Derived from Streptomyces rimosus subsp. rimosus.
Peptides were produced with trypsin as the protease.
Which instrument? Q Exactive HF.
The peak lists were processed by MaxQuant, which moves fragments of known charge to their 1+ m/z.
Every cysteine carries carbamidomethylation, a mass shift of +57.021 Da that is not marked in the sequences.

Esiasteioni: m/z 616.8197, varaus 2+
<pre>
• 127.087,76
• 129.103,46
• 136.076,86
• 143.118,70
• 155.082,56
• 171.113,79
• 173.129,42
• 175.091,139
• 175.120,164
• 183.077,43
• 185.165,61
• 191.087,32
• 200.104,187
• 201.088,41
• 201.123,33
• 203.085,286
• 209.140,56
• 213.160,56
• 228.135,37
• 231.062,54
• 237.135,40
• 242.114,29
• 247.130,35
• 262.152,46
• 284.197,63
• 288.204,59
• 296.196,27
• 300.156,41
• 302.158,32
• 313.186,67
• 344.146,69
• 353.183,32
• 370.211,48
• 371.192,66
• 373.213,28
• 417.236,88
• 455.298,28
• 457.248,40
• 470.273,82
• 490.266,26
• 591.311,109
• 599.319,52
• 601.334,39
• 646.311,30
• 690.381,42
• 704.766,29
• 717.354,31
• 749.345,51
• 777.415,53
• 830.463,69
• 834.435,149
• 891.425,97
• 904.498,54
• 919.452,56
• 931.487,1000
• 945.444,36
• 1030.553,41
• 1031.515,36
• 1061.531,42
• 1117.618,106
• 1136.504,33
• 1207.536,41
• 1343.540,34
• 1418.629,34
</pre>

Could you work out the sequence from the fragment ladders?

The precursor sits at m/z 616.8197 with charge 2+, so the neutral mass is 1231.625 Da.

The y ions, taken from the C-terminus, build up from water plus a proton (19.018):
y1 175.120: +156.102 = R
y2 262.152: +87.032 = S
y4 490.266: +228.114 = a gap that may be D + L/I, or E + V (this step gives no order)
y5 591.311: +101.045 = T
y6 690.381: +99.070 = V
y7 777.415: +87.034 = S
y8 834.435: +57.020 = G
y9 931.487: +97.052 = P
y10 1030.553: +99.066 = V
Final y -> MH+: 202.08 = a gap that may be A + M, or T + T (this step gives no order)

Reading the b ions from the N-terminus, with a proton (1.007) as the start:
b2 203.085: +202.078 = a gap that may be A + M, or D + S, or T + T (this step gives no order)
b3 302.158: +99.073 = V

Together the steps give [202.078 Da]VPGSVT[228.114 Da]SR, with each open stretch written as its mass.

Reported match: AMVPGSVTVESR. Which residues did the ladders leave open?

Gap 202.078 -> AM (202.078)
Gap 228.114 -> VE (228.111)
The whole peptide comes to 1231.623 Da, against 1231.625 measured.

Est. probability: 99%
Interpreted peaks:
y1: 175.120
y2: 262.152
y4: 490.266
y5: 591.311
y6: 690.381
y7: 777.415
y8: 834.435
y9: 931.487
y10: 1030.553
b2: 203.085
b3: 302.158
y9-H2O++: 457.248
a2: 175.091
int(PG-CO): 127.087
int(PG): 155.082
int(VT-CO): 173.129
int(VT): 201.123
int(PGS): 242.114